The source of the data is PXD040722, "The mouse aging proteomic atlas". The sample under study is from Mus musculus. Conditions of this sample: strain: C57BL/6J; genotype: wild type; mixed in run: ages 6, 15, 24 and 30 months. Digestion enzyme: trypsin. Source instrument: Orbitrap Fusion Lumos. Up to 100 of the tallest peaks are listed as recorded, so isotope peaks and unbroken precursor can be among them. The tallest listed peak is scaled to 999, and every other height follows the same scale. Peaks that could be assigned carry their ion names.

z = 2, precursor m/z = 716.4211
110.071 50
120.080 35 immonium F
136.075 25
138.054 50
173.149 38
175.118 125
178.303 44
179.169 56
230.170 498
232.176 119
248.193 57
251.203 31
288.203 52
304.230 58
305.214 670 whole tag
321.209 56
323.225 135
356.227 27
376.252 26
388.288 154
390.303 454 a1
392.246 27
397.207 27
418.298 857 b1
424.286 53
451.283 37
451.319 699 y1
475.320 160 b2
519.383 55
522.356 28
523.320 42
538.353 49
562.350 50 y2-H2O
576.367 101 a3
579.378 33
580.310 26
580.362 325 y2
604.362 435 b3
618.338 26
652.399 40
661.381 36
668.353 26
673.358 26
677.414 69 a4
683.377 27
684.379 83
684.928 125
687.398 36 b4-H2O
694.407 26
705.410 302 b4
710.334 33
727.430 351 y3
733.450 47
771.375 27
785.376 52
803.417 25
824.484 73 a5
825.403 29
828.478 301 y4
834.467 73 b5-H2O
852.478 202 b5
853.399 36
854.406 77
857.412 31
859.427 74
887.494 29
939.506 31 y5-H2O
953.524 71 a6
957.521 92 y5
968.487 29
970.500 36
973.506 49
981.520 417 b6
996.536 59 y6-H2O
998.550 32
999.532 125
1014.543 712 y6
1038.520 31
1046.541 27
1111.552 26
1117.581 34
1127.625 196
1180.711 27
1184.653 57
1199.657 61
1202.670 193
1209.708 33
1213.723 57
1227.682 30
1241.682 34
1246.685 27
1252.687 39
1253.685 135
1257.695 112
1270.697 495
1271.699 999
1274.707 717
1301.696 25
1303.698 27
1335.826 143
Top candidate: (+304.21)-IGETFEK(+304.21), 99%
Modifications: a TMTpro tag on the N-terminus and a TMTpro tag on K7 | Formula: C53[13C]14H108N10[15N]4O19 | Theoretical neutral mass: 1430.8266 Da | Error: +0.7 ppm | Source protein: Carboxypeptidase A4 (Cpa4, Q6P8K8) | Position in protein: 148-154 | Taxon: Mus musculus | Precursor neutral mass: 1430.828 Da | Residues the ladder does not order: none